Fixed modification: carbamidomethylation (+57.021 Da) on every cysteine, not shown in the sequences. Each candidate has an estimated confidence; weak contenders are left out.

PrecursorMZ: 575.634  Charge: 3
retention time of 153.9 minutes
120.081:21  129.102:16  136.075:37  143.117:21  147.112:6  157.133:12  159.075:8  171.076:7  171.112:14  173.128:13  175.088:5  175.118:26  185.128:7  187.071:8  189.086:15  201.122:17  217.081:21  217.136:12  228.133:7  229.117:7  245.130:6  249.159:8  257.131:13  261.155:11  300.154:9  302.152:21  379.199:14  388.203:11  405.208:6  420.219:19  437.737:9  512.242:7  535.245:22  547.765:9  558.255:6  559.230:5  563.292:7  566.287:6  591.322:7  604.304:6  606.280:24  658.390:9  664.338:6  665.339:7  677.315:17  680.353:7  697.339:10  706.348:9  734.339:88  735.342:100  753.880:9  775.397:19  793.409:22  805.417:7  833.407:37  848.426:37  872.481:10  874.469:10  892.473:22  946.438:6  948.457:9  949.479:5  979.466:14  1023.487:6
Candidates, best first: {"M[Dioxidation]KSVITTVVGAADSASR": 0.80}
Neutral mass: 1723.880 Da
Peak identities: [(175.118, "y1"), (228.133, "int VGA"), (388.203, "b7-H2O++"), (420.219, "y4"), (437.737, "b8-H2O++"), (535.245, "y5"), (606.280, "y6"), (677.315, "y7"), (734.339, "y8"), (775.397, "b7-H2O"), (793.409, "b7"), (833.407, "y9"), (874.469, "b8-H2O"), (892.473, "b8")]

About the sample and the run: Recorded for this sample: organism: Synechococcus; treatment: cyanophage infection. The peptides result from digestion with trypsin. Mass spectrometer: Q Exactive. Fragmentation method: HCD.